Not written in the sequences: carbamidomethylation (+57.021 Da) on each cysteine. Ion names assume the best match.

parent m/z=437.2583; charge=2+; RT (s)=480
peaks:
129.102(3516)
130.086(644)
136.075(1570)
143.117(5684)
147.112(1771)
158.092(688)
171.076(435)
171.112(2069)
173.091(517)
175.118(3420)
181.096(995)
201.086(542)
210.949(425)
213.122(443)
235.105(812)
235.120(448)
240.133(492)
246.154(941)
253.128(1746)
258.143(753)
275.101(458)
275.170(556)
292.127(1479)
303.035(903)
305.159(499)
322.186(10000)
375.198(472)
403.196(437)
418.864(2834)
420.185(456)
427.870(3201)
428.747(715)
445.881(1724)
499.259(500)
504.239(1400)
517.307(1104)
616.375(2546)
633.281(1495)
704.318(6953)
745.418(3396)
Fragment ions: 158.092 y1-NH3, 175.118 y1, 240.133 b2-H2O, 258.143 b2, 428.747 precursor-NH3 2+, 517.307 y4, 616.375 y5, 745.418 y6
Plausible peptides:
  KEVTQLR [0.98]
Chemical formula: C37H68N12O12
Calculated monoisotopic mass: 872.5080 Da
Error: -6.8 ppm
Matched intensity: 19%
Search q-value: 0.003
Protein match: Keratin, type I cytoskeletal 9 (KRT9, P35527)
Protein positions: 368-374
Precursor neutral mass: 872.502 Da
Specificity: one end was not made by the enzyme
Residues the ladder does not order: T4-L6

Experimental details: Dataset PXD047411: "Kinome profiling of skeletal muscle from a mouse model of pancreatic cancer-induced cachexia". The material is from Mus musculus. The sample: strain: C57BL/6J; material: quadriceps muscle; extract: multiplexed kinase inhibitor bead enrichment. The digestion used trypsin. Acquisition: HCD on Q Exactive HF.